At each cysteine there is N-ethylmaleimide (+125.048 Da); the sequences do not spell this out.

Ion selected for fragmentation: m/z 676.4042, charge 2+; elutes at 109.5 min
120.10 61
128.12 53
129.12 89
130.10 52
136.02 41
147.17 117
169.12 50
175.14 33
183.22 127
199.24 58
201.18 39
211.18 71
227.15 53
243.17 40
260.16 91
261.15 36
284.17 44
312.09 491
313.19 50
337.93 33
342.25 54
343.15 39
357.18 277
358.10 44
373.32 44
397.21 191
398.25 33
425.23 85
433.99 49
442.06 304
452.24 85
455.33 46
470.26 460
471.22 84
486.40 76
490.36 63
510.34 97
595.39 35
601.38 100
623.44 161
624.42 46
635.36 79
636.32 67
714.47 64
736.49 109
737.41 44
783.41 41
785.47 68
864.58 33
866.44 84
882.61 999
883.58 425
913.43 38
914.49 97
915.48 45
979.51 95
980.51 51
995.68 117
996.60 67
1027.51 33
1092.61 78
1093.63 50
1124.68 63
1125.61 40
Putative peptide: CKIPALDLLIK 99%
Matched intensity: 59%
Cleavages seen: 9 of 10
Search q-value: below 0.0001
Observed mass: 1350.794 Da
Peak assignments:
882.61	y8
470.26	b3
883.58	y8 13C
442.06	y8++
357.18	b2
147.17	y1
995.68	y9
601.38	y5
979.51	b8
260.16	y2
129.12	y1-H2O
452.24	b3-H2O
471.22	b3 13C
866.44	b7
1092.61	b9
486.40	y4
785.47	y7
996.60	y9 13C
714.47	y6
980.51	b8 13C
1093.63	b9 13C
373.32	y3
358.10	b2 13C
243.17	y2-NH3
201.18	a1
864.58	y8-H2O

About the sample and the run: Organisms in this study: Homo sapiens and Mus musculus. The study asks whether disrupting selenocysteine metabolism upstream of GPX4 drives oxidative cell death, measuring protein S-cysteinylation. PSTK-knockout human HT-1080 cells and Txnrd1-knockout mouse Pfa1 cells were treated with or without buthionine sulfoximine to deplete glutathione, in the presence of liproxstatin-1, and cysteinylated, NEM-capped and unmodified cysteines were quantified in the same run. Sample details: extract: in-gel tryptic digest. Cleaved with trypsin. Peptides were fragmented with HCD and the spectra were recorded on Orbitrap Fusion Lumos. Fragment masses are of low resolution, good to about 0.5 m/z.